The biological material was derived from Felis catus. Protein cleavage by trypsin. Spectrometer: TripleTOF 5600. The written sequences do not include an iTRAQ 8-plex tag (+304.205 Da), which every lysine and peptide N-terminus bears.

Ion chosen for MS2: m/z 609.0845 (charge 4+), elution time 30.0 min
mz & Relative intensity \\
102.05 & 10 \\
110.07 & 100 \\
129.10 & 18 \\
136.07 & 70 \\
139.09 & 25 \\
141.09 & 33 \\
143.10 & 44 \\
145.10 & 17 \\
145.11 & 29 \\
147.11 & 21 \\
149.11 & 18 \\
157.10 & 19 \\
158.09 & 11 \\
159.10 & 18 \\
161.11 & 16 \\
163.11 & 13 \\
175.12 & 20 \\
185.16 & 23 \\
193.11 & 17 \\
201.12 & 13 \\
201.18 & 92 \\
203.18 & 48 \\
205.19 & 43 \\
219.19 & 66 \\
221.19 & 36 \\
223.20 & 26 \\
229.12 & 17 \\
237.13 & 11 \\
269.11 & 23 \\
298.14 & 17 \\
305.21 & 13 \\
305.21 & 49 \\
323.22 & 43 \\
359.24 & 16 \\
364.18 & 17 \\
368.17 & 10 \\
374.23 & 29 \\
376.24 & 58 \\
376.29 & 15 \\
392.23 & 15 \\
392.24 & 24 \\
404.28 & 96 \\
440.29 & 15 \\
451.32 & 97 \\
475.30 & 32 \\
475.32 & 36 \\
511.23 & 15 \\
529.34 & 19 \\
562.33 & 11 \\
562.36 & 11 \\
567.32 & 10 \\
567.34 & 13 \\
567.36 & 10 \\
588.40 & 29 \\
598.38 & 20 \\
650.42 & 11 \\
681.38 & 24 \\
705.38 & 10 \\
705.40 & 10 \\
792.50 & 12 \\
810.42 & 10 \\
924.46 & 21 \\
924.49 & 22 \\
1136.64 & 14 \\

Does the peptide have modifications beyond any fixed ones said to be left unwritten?
None.

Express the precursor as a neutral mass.
2432.309 Da [(m/z − 1.00728) × 4].

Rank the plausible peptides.
VYNENLVHMIEHAQK
Assignment confidence: confident

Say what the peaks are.
451.32 [y1+], 404.28 [b1+], 567.34 [b2+], 681.38 [b3+], 810.42 [b4+], 924.46 [b5+], 376.29 [a1+], 368.17 [int. VHM], 511.23 [int. HMIE], 102.05 [E immonium], 110.07 [H immonium], 136.07 [Y immonium], 305.21 [cleaved tag]

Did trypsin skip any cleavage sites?
The peptide contains none.